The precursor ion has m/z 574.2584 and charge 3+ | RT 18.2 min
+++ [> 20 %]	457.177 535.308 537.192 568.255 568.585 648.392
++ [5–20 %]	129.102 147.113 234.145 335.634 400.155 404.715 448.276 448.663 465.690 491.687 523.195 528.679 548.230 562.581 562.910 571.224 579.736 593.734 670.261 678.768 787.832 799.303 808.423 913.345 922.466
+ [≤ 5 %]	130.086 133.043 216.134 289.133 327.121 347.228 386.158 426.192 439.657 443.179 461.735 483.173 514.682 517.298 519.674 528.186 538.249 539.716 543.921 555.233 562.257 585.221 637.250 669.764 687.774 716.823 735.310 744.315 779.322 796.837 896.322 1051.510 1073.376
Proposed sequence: KC[Carbamidomethyl]HEDENC[Carbamidomethyl]ISTLSK
Certainty: secure
Lower-ranked matches: none
Mods: carbamidomethylation on C2 and carbamidomethylation on C8
Chemical formula: C68H113N21O27S2
Theoretical neutral mass: 1719.7556 Da
Precursor error: -1.3 ppm
Bonds covered: 13 of 13
Observed mass: 1719.753 Da
Peak annotations: 147.113 [y1] | 234.145 [y2] | 347.228 [y3] | 448.276 [y4] | 535.308 [y5] | 648.392 [y6] | 808.423 [y7] | 404.715 [y7 2+] | 922.466 [y8] | 461.735 [y8 2+] | 1051.510 [y9] | 716.823 [y12 2+] | 796.837 [y13 2+] | 289.133 [b2] | 426.192 [b3] | 555.233 [b4] | 670.261 [b5] | 335.634 [b5 2+] | 799.303 [b6] | 400.155 [b6 2+] | 913.345 [b7] | 457.177 [b7 2+] | 1073.376 [b8] | 537.192 [b8 2+] | 593.734 [b9 2+] | 637.250 [b10 2+] | 687.774 [b11 2+] | 744.315 [b12 2+] | 787.832 [b13 2+] | 129.102 [y1-H2O] | 130.086 [y1-NH3] | 216.134 [y2-H2O] | 517.298 [y5-H2O] | 327.121 [b5-NH3 2+] | 896.322 [b7-NH3] | 448.663 [b7-NH3 2+] | 528.186 [b8-H2O 2+] | 528.679 [b8-NH3 2+] | 585.221 [b9-NH3 2+] | 678.768 [b11-H2O 2+] | 735.310 [b12-H2O 2+] | 779.322 [b13-NH3 2+] | 568.255 [p-H2O 3+] | 568.585 [p-NH3 3+] | 133.043 [imm(C(cam))]

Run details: Conditions of this sample: run type: standard. Fragmentation technique: HCD. Sample: chemically synthesised peptides.